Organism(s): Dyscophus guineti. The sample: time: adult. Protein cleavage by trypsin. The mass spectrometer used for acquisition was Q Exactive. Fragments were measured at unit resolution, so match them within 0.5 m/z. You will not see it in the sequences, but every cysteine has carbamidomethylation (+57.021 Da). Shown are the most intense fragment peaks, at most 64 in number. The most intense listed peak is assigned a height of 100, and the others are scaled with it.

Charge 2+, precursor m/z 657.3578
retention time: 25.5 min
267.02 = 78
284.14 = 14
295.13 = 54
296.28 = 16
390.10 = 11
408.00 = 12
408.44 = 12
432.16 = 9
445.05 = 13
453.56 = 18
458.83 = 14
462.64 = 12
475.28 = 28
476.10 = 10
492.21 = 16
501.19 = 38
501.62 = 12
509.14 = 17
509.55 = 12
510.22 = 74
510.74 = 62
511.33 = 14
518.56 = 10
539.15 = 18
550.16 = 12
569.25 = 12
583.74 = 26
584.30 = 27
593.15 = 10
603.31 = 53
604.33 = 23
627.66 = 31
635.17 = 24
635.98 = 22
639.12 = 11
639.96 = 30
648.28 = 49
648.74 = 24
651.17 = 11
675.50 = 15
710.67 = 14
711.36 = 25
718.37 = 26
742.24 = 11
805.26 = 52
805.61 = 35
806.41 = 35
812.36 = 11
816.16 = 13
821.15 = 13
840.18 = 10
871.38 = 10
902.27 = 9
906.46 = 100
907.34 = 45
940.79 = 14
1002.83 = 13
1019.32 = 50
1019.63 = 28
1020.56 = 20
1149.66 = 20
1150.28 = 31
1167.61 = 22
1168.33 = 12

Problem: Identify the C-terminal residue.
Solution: K, lysine.

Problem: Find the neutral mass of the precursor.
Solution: Mass (neutral) 1312.701 Da, computed as (m/z − 1.00728) × 2.

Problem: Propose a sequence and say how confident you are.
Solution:
1. FFITSDKTNLK, probability 0.99

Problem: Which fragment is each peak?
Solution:
mz,ion
906.46,y8
267.02,a2
510.22,y9^2
295.13,b2
603.31,y5
805.26,y7
648.28,prec-H2O^2
907.34,y8 iso1
475.28,y4
1019.63,y9
584.30,b10^2 or y10^2
718.37,y6
711.36,b6
604.33,y5 iso1
1167.61,b10
1149.66,b10-H2O or y10-NH3
1020.56,y9 iso1
509.14,b4
390.10,b3-H2O
476.10,y4 iso1

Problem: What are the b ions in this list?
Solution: b2, b4, b6 and b10.

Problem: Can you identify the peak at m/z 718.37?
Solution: The signal at m/z 718.37 is annotated y6: the last 6 residues (DKTNLK), charge 1+.

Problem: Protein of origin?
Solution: PRIT domain-containing protein (A0AAU7BBB6), residues 2036 to 2046.

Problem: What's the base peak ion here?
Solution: m/z 906.46 is due to y8, that is, the last 8 residues (TSDKTNLK), charge 1+.